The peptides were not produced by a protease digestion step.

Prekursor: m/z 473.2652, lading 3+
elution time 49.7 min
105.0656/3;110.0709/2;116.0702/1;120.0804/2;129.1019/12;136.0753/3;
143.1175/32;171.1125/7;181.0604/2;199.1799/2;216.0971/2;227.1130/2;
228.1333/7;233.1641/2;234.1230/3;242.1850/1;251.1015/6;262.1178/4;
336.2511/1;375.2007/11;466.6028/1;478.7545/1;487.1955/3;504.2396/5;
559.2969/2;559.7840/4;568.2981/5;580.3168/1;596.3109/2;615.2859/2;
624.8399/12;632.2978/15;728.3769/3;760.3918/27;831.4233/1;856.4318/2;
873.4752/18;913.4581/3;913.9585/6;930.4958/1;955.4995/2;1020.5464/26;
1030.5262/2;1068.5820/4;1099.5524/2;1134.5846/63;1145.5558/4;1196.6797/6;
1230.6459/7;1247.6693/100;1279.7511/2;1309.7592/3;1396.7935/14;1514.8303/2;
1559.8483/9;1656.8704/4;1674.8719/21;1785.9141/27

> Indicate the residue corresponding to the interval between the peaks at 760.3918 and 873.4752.
The match is leucine or isoleucine (L/I): gap 113.0834, residue mass 113.0841.

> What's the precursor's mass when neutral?
1416.774 Da, found by subtracting 1.00728 from the m/z and multiplying the difference by 3.

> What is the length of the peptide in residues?
Length: 12 residues.

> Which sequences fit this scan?
GLINFIKQEREA 99%

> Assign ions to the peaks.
{"1247.6693": "y10+", "1134.5846": "y9+", "143.1175": "a2+", "760.3918": "y6+", "1020.5464": "y8+", "873.4752": "y7+", "632.2978": "y5+", "375.2007": "y3+", "1230.6459": "y10-NH3+", "228.1333": "internal IN", "171.1125": "b2+", "504.2396": "y4+", "262.1178": "internal NF", "234.1230": "internal NF-CO", "120.0804": "imm. F", "242.1850": "internal IK"}

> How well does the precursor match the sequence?
The error is +0.9 ppm, given a calculated m/z of 473.2648.

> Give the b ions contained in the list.
b2.